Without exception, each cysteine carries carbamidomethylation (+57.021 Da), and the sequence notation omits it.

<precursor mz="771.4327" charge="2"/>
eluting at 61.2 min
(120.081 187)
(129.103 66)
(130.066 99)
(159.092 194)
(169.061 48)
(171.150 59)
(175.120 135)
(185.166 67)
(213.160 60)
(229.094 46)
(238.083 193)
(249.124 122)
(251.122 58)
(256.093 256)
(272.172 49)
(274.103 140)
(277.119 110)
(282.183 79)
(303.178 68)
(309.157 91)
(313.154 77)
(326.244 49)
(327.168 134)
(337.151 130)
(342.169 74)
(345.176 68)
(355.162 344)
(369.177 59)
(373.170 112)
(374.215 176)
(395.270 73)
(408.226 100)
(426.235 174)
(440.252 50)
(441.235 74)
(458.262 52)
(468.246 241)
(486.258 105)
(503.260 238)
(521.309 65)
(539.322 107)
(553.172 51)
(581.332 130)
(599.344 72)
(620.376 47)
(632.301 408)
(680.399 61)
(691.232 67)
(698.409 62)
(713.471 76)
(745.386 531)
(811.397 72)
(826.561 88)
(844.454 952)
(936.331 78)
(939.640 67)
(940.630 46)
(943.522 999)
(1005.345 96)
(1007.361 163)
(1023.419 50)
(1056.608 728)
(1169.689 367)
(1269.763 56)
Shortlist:
1) (ac)-SGSVLLVVLEEAQR [firm, 99%]
PTMs: acetylation on the N-terminus
Elemental formula: C67H116N18O23
Calculated mass: 1540.8461 Da
Taxon: Homo sapiens
Precursor neutral mass: 1540.851 Da
Order not fixed by the main ion series: S1-S3
Interpreted peaks: b2-18 = 169.061; y1 = 175.120; VL-28 internal = 185.166; VL internal = 213.160; b3-18 = 256.093; b3 = 274.103; y2 = 303.178; VLL internal = 326.244; a4 = 345.176; b4-18 = 355.162; b4 = 373.170; y3 = 374.215; a5 = 458.262; b5-18 = 468.246; b5 = 486.258; y4 = 503.260; b6-18 = 581.332; b6 = 599.344; y5 = 632.301; b7-18 = 680.399; b7 = 698.409; y6 = 745.386; y7 = 844.454; y8 = 943.522; y9 = 1056.608; y10 = 1169.689

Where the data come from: Biological source: Homo sapiens. The enzyme used for digestion was trypsin. Fragmentation by HCD.